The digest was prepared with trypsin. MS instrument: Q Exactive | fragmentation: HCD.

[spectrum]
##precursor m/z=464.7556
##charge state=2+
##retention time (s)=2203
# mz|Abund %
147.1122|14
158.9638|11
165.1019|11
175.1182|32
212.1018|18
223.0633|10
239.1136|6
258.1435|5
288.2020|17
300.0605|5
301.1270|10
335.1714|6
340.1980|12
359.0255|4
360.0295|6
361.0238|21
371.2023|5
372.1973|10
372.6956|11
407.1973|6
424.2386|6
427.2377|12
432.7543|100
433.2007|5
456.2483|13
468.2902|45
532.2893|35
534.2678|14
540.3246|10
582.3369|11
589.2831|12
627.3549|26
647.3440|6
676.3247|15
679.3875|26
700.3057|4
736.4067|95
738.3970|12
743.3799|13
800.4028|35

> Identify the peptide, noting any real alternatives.
KGPNPLM(+15.99)R - almost certain

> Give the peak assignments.
y_1 (175.1182) | y_6-CH4SO(2+) (340.1980) | y_6(2+) (372.1973) | prec-CH4SO(2+) (432.7543) | prec-NH3(2+) (456.2483) | y_4-CH4SO (468.2902) | y_4 (532.2893) | y_5-CH4SO (582.3369) | y_6-CH4SO (679.3875) | y_7-CH4SO (736.4067) | y_6 (743.3799) | y_7 (800.4028)

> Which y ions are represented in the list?
y1, y4, y6 and y7.